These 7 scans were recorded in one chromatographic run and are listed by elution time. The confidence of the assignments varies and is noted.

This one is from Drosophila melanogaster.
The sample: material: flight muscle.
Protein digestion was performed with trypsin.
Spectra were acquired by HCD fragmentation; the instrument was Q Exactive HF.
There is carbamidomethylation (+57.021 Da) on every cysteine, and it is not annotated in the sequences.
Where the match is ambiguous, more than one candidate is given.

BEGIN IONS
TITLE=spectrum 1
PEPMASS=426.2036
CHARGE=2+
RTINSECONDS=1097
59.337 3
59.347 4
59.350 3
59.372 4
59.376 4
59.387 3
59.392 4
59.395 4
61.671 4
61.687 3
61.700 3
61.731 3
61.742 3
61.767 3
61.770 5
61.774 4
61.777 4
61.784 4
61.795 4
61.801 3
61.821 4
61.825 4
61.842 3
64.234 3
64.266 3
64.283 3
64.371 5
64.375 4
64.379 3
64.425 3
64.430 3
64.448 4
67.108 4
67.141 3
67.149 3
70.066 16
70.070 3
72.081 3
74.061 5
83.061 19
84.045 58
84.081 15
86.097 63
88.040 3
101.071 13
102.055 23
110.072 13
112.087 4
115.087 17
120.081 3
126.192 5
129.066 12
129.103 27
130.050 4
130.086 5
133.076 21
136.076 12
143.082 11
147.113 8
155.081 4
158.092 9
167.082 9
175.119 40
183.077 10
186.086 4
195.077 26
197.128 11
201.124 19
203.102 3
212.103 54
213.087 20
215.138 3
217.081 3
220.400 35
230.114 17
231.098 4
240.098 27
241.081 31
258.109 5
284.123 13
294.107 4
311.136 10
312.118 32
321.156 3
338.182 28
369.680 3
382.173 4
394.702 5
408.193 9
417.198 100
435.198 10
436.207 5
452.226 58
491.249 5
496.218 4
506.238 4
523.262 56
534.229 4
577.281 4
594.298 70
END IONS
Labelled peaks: 175.119 -> y(1) | 338.182 -> y(2) | 452.226 -> y(3) | 523.262 -> y(4) | 594.298 -> y(5) | 258.109 -> b(2) | 158.092 -> y(1)-NH3 | 321.156 -> y(2)-NH3 | 435.198 -> y(3)-NH3 | 506.238 -> y(4)-NH3 | 240.098 -> b(2)-H2O | 241.081 -> b(2)-NH3 | 311.136 -> b(3)-H2O | 312.118 -> b(3)-NH3 | 382.173 -> b(4)-H2O | 496.218 -> b(5)-H2O | 101.071 -> a(1) | 230.114 -> a(2) | 417.198 -> precursor-H2O(2+) | 115.087 -> internal AA-CO | 143.082 -> internal AA | 186.086 -> internal AN | 84.045 -> imm. E-H2O | 102.055 -> imm. E | 112.087 -> imm. R-NH3 | 136.076 -> imm. Y
Suggested sequence: QEAANYR (99%)
Error: -0.8 ppm | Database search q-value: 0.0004 | Source protein: Proteasome subunit alpha type-3 (Prosalpha7, Q9V5C6) | Position in protein: 94-100 | Organism: Drosophila melanogaster

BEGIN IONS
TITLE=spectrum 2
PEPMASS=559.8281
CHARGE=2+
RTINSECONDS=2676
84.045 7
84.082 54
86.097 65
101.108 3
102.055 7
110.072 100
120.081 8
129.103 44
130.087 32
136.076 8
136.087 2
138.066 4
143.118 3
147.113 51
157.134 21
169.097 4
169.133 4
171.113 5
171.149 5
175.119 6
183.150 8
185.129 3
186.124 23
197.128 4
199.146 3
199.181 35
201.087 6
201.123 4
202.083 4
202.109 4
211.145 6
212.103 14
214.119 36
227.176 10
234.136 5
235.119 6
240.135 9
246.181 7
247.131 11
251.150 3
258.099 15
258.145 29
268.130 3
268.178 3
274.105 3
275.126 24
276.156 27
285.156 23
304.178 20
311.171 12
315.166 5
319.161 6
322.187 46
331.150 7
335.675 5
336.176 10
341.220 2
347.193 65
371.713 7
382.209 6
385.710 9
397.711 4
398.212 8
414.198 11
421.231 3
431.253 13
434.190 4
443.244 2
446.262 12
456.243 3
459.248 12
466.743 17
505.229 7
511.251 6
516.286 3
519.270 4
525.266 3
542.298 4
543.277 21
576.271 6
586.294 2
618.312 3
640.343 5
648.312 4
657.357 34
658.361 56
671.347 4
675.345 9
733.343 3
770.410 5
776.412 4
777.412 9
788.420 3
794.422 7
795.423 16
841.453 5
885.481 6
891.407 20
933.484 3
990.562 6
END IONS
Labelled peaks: 147.113 -> y(1) | 246.181 -> y(2) | 431.253 -> y(7)(2+) | 990.562 -> y(8) | 258.145 -> b(2) | 129.103 -> y(1)-H2O | 130.087 -> y(1)-NH3 | 240.135 -> b(2)-H2O | 101.108 -> a(1) | 84.045 -> imm. E-H2O | 84.082 -> imm. K-NH3 | 86.097 -> imm. L/I | 102.055 -> imm. E | 136.076 -> imm. Y
Suggested sequence: KEPLLYEVK (35%) / KPELLYEVK (10%)
The peaks leave doubt about the order of one residue pair.

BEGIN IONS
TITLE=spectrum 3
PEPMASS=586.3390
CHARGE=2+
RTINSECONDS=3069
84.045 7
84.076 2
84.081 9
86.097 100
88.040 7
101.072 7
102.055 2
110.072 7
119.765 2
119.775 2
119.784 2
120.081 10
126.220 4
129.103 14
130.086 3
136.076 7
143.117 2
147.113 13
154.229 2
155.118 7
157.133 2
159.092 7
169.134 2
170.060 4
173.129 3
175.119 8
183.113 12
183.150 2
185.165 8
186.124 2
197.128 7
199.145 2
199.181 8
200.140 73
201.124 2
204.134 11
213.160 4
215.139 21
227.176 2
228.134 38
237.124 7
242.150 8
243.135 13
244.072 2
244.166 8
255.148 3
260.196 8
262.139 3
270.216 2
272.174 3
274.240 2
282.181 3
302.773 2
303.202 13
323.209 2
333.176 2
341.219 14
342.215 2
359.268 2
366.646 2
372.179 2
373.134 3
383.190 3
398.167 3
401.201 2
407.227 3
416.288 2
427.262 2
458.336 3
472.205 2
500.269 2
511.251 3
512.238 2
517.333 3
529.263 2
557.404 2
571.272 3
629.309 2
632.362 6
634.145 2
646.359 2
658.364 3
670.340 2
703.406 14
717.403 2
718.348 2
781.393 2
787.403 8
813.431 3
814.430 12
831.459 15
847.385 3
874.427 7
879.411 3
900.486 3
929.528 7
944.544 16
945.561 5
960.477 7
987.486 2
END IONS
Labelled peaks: 147.113 -> y(1) | 204.134 -> y(2) | 303.202 -> y(3) | 416.288 -> y(4) | 517.333 -> y(5) | 632.362 -> y(6) | 703.406 -> y(7) | 831.459 -> y(8) | 944.544 -> y(9) | 228.134 -> b(2) | 341.219 -> b(3) | 129.103 -> y(1)-H2O | 130.086 -> y(1)-NH3 | 186.124 -> y(2)-H2O | 814.430 -> y(8)-NH3 | 407.227 -> y(8)-H2O(2+) | 323.209 -> b(3)-H2O | 200.140 -> a(2) | 185.165 -> internal IV-CO | 197.128 -> internal TI-H2O | 199.181 -> internal LI-CO | 213.160 -> internal IV | 215.139 -> internal TI | 227.176 -> internal LI | 242.150 -> internal IQ | 401.201 -> internal ADTI | 84.045 -> imm. Q-NH3 | 84.081 -> imm. K-NH3 | 86.097 -> imm. L/I | 88.040 -> imm. D | 101.072 -> imm. Q
Suggested sequence: NLIQADTIVGK (99%)
Error: +2.2 ppm | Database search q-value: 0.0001 | Source protein: Dolichyl-diphosphooligosaccharide--protein glycosyltransferase 48 kDa subunit (Ost48, Q24319) | Position in protein: 158-168 | Organism: Drosophila melanogaster

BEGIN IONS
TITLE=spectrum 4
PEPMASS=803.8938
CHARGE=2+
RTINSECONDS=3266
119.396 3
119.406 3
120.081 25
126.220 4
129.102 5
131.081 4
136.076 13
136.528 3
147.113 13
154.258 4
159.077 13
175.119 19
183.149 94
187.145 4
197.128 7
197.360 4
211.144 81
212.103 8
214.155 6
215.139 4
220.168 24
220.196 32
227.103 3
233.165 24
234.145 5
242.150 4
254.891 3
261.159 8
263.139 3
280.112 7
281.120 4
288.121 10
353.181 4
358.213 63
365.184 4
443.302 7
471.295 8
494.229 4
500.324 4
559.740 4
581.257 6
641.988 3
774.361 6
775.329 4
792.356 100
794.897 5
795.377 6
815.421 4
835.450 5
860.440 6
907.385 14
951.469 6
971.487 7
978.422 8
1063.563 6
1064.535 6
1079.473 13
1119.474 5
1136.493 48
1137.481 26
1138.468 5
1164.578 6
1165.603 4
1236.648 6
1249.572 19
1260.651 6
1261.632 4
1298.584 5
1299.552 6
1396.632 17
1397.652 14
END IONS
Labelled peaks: 147.113 -> y(1) | 234.145 -> y(2) | 365.184 -> y(3) | 494.229 -> y(4) | 581.257 -> y(5) | 792.356 -> y(7) | 907.385 -> y(8) | 978.422 -> y(9) | 1079.473 -> y(10) | 1136.493 -> y(11) | 1249.572 -> y(12) | 1396.632 -> y(13) | 211.144 -> b(2) | 358.213 -> b(3) | 471.295 -> b(4) | 815.421 -> b(8) | 129.102 -> y(1)-H2O | 775.329 -> y(7)-NH3 | 1119.474 -> y(11)-NH3 | 559.740 -> y(11)-H2O(2+) | 183.149 -> a(2) | 443.302 -> a(4) | 794.897 -> precursor-H2O(2+) | 795.377 -> precursor-NH3(2+) | 131.081 -> internal GT-CO | 159.077 -> internal GT | 212.103 -> internal PN | 233.165 -> internal IF-CO | 261.159 -> internal IF | 288.121 -> internal TAD | 120.081 -> imm. F
Suggested sequence: PIFLGTADPNSEMSK (99%)
Error: +1.4 ppm | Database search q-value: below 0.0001

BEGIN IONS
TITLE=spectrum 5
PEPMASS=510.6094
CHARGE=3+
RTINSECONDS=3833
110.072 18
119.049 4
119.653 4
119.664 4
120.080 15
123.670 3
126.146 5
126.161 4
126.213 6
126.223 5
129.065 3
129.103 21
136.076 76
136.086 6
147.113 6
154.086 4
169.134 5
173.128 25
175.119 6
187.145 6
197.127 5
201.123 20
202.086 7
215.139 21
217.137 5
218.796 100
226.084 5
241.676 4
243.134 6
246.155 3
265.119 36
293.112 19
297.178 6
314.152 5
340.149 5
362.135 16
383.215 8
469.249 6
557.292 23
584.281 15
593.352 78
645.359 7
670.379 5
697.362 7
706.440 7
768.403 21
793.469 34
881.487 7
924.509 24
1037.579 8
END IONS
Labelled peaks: 175.119 -> y(1) | 246.155 -> y(2) | 383.215 -> y(3) | 593.352 -> y(5) | 297.178 -> y(5)(2+) | 706.440 -> y(6) | 793.469 -> y(7) | 924.509 -> y(8) | 1037.579 -> y(9) | 293.112 -> b(2) | 362.135 -> b(3)-H2O | 265.119 -> a(2) | 173.128 -> internal SI-CO | 201.123 -> internal SI | 110.072 -> imm. H | 136.076 -> imm. Y
Suggested sequence: YESILMSLPLHAR (99%)
Error: -0.5 ppm | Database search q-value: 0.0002 | Source protein: Oxygen-dependent coproporphyrinogen-III oxidase (Coprox, Q9V3D2) | Position in protein: 351-363 | Organism: Drosophila melanogaster
Likely also present: KLEADINELEIALDHANK, charge 4, m/z 509.77; its peaks: 147.113 -> y(1) | 469.249 -> y(4) | 557.292 -> b(5) | 584.281 -> y(5) | 670.379 -> b(6) | 697.362 -> y(6) | 768.403 -> y(7) | 881.487 -> y(8)

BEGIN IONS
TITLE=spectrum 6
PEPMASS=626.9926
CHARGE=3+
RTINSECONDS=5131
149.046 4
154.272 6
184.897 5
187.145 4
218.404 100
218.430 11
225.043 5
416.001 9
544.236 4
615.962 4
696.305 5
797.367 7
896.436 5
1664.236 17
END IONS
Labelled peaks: 696.305 -> y(5) | 797.367 -> y(6) | 896.436 -> y(7)
Suggested sequence: IDAEVLASLAVTMENFR (60%)

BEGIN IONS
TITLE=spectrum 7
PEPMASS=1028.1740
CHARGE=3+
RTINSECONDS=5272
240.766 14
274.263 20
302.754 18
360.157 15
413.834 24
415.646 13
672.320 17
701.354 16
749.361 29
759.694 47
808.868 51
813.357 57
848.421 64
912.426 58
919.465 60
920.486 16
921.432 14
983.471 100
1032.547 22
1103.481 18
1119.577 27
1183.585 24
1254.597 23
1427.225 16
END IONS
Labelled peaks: 813.357 -> y(6) | 912.426 -> y(7) | 983.471 -> y(8) | 1183.585 -> y(10) | 1254.597 -> y(11) | 360.157 -> b(3) | 701.354 -> b(6) | 808.868 -> b(14)(2+) | 749.361 -> y(6)-CH4SO | 848.421 -> y(7)-CH4SO | 919.465 -> y(8)-CH4SO | 1032.547 -> y(9)-CH4SO | 1119.577 -> y(10)-CH4SO
Suggested sequence: MDLIDLEDDKIDAEVLASLAVTM[Oxidation]ENFR (90%)
Error: +3.7 ppm | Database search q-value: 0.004